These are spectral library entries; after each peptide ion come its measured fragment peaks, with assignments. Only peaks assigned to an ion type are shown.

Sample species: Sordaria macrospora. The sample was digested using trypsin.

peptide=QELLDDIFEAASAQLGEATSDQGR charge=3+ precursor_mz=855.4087
peak(920.404, 999) y9
peak(1033.490, 323) y10
peak(1103.529, 254) b9
peak(734.341, 246) y7
peak(827.414, 216) b7
peak(360.199, 200) y3
peak(663.305, 197) y6
peak(1161.549, 185) y11
peak(974.480, 160) b8
peak(863.384, 146) y8
peak(562.258, 130) y5
peak(1174.550, 125) b10
peak(277.118, 95) int FE
peak(1144.521, 92) y11-NH3
peak(902.394, 77) y9-H2O
peak(1085.509, 72) b9-H2O
peak(1319.610, 70) y13
peak(697.307, 68) b6-NH3
peak(1232.585, 67) y12
peak(714.329, 67) b6
peak(810.392, 63) b7-NH3
peak(809.401, 63) b7-H2O
peak(1245.587, 59) b11
peak(371.192, 51) b3
peak(1314.615, 49) b12-H2O
peak(475.225, 43) y4
peak(354.166, 42) b3-NH3
peak(258.109, 42) b2
peak(467.250, 41) b4-NH3
peak(696.320, 40) b6-H2O
peak(287.136, 35) int SAQ
peak(232.139, 33) y2
peak(1227.581, 31) b11-H2O
peak(200.103, 29) int AQ
peak(457.230, 28) int LLDD
peak(230.113, 26) a2
peak(344.143, 26) int LDD
peak(845.370, 25) y8-H2O
peak(348.154, 24) int FEA
peak(599.300, 20) b5
peak(187.071, 20) int GE
peak(1143.534, 19) y11-H2O
peak(1015.471, 18) y10-H2O
peak(358.170, 17) int ASAQ
peak(343.171, 16) y3-NH3
peak(240.097, 16) b2-H2O
peak(716.327, 16) y7-H2O
peak(582.279, 16) b5-NH3
peak(353.181, 15) b3-H2O
peak(242.150, 14) int QL
peak(484.276, 14) b4
peak(1385.647, 14) b13-H2O
peak(300.155, 13) int LGE
Confidence: 99%

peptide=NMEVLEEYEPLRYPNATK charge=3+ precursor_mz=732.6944
peak(1059.593, 999) y9
peak(246.091, 754) b2
peak(375.133, 617) b3
peak(218.096, 590) a2
peak(1351.695, 311) y11
peak(1480.723, 255) y12
peak(530.296, 199) y5
peak(229.064, 192) b2-NH3
peak(1042.556, 185) y9-NH3
peak(243.134, 182) int LE
peak(248.160, 152) y2
peak(861.935, 139) y14^2+
peak(474.200, 125) b4
peak(229.118, 109) int EV
peak(293.112, 106) int EY
peak(358.107, 102) b3-NH3
peak(1609.775, 96) y13
peak(259.094, 94) int EE
peak(201.124, 94) int EV-CO
peak(213.161, 92) int VL
peak(372.176, 87) int LEE
peak(261.091, 85) int ME
peak(215.140, 80) int LE-CO
peak(185.165, 75) int VL-CO
peak(319.196, 69) y3
peak(471.241, 64) int EVLE
peak(360.160, 49) int MEV
peak(805.401, 44) y13^2+
peak(849.454, 42) y7
peak(967.486, 40) y16-NH3^2+
peak(1171.617, 40) y10-NH3
peak(265.119, 39) int EY-CO
peak(693.355, 39) y6
peak(676.351, 35) y11^2+
Confidence: 99%

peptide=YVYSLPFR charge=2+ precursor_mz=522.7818
peak(86.097, 999) imm. L/I
peak(136.076, 371) imm. Y
peak(782.421, 326) y6
peak(235.144, 293) a2
peak(120.081, 200) imm. F
peak(173.128, 138) int SL-CO
peak(175.119, 115) y1
peak(619.358, 95) y5
peak(201.123, 83) int SL
peak(419.241, 74) y3
peak(263.140, 70) b2
peak(402.214, 58) y3-NH3
peak(532.320, 26) y4
Confidence: 98%

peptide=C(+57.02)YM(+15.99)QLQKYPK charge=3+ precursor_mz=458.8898
peak(129.103, 999) y1-H2O
peak(244.166, 784) y2
peak(296.105, 537) a2
peak(136.076, 505) imm. Y
peak(407.230, 360) y3
peak(133.043, 324) a1
peak(147.113, 307) y1
peak(526.285, 290) y8^2+
peak(494.288, 250) y8-CH4SO^2+
peak(471.138, 218) b3
peak(226.155, 206) y2-H2O
peak(599.196, 189) b4
peak(776.462, 182) y6
peak(535.325, 182) y4
peak(101.070, 166) imm. Q
peak(324.101, 162) b2
peak(646.357, 145) y5-NH3
peak(130.086, 136) y1-NH3
peak(276.104, 131) int M(+15.99)Q
peak(575.819, 102) y9-CH4SO^2+
peak(420.225, 73) int QKY
peak(607.814, 64) y9^2+
peak(407.136, 64) b3-CH4SO
peak(582.167, 47) b4-NH3
peak(695.252, 44) b5-NH3
peak(261.123, 35) int YP
peak(259.652, 33) y4-NH3^2+
Confidence: 99%

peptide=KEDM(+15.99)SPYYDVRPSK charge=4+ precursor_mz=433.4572
peak(586.367, 999) y5
peak(864.454, 669) y7
peak(136.076, 600) imm. Y
peak(1027.523, 502) y8
peak(701.393, 432) y6
peak(233.128, 347) int PY-CO
peak(373.172, 259) b3
peak(456.209, 200) b4-CH4SO
peak(129.102, 147) y1-H2O
peak(607.237, 146) b5
peak(261.124, 140) int PY
peak(520.205, 140) b4
peak(1124.569, 135) y9
peak(331.197, 99) y3
peak(539.213, 85) int PYYD
peak(279.096, 79) int YD
peak(589.228, 76) b5-H2O
peak(487.301, 67) y4
peak(256.177, 57) int VR
peak(147.113, 53) y1
peak(130.086, 50) y1-NH3
peak(543.240, 39) b5-CH4SO
peak(260.608, 38) b4^2+
peak(356.146, 35) b3-NH3
peak(569.343, 33) y5-NH3
peak(240.134, 33) b2-H2O
peak(534.269, 31) int YDVR
peak(185.092, 29) int SP
peak(371.203, 25) int DVR
peak(684.374, 19) y6-NH3
peak(442.159, 19) int YYD
peak(157.097, 18) y3-H2O^2+
peak(849.337, 16) b7-H2O
Confidence: 99%